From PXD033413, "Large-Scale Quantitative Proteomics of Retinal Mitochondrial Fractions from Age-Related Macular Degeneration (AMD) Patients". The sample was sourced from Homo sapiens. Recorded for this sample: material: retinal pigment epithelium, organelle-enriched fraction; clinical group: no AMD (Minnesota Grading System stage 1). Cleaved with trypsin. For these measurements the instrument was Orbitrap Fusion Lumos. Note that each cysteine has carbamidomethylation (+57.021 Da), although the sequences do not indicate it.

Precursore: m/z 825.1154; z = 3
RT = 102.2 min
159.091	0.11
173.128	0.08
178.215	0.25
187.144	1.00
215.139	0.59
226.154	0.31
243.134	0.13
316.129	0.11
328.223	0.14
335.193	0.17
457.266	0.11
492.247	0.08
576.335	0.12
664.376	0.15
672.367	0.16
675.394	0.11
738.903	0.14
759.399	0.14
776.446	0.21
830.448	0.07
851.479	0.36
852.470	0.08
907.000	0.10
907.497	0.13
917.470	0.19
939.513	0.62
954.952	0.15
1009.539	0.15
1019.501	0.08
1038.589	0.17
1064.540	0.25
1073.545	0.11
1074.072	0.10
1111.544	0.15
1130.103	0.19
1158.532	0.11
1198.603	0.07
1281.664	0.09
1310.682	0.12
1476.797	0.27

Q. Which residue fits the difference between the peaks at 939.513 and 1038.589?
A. Gap of 99.076 observed, consistent with residue mass 99.068 for valine (V).

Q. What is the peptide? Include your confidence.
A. TILEWEPKPVNQVYTVQISTK
Posterior probability: 99%

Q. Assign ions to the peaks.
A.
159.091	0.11 imm(W)
173.128	0.08 ?
178.215	0.25 ?
187.144	1.00 a2
215.139	0.59 b2
226.154	0.31 internal PK
243.134	0.13 internal LE
316.129	0.11 internal EW
328.223	0.14 b3
335.193	0.17 y3
457.266	0.11 b4
492.247	0.08 internal QVYT
576.335	0.12 y5
664.376	0.15 internal PKPVNQ
672.367	0.16 ?
675.394	0.11 y6
738.903	0.14 y13^2+
759.399	0.14 b13-NH3^2+
776.446	0.21 y7
830.448	0.07 ?
851.479	0.36 y15^2+
852.470	0.08 ?
907.000	0.10 y16-H2O^2+
907.497	0.13 y16-NH3^2+
917.470	0.19 ?
939.513	0.62 y8
954.952	0.15 ?
1009.539	0.15 ?
1019.501	0.08 ?
1038.589	0.17 y9
1064.540	0.25 y18-H2O^2+
1073.545	0.11 y18^2+
1074.072	0.10 ?
1111.544	0.15 ?
1130.103	0.19 y19^2+
1158.532	0.11 ?
1198.603	0.07 ?
1281.664	0.09 ?
1310.682	0.12 ?
1476.797	0.27 y13

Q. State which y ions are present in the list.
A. y3, y5, y6, y7, y8, y9, y13, y15, y18 and y19.

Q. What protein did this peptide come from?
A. Tissue factor (F3, P13726), residues 53 to 73.